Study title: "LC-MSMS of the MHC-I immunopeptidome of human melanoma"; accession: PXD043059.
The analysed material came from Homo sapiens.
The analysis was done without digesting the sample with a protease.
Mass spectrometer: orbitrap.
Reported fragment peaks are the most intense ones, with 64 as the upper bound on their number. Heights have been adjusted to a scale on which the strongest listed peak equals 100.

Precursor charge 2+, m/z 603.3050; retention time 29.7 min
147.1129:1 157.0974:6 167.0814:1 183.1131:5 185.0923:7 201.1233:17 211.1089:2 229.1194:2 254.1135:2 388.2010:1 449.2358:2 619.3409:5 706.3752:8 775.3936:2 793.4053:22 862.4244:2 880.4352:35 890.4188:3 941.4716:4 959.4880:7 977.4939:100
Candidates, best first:
- EVPSSSGINSTK [firm, 99%]
Mods: none
Chemical formula: C49H84N14O21
Matched intensity: 95%
Backbone bonds with an ion: 7 of 11
Neutral mass: 1204.595 Da
Residues whose order the peaks leave open: E1-V2, G7-I8, N9-T11
Fragment matches:
977.4939: y10
880.4352: y9
793.4053: y8
201.1233: a2
706.3752: y7
959.4880: y10-H2O
185.0923: int PS
157.0974: int PS-CO
619.3409: y6
862.4244: y9-H2O
449.2358: y4
229.1194: b2
211.1089: b2-H2O
775.3936: y8-H2O
147.1129: y1
167.0814: int PS-H2O
388.2010: y8-H2O(2+)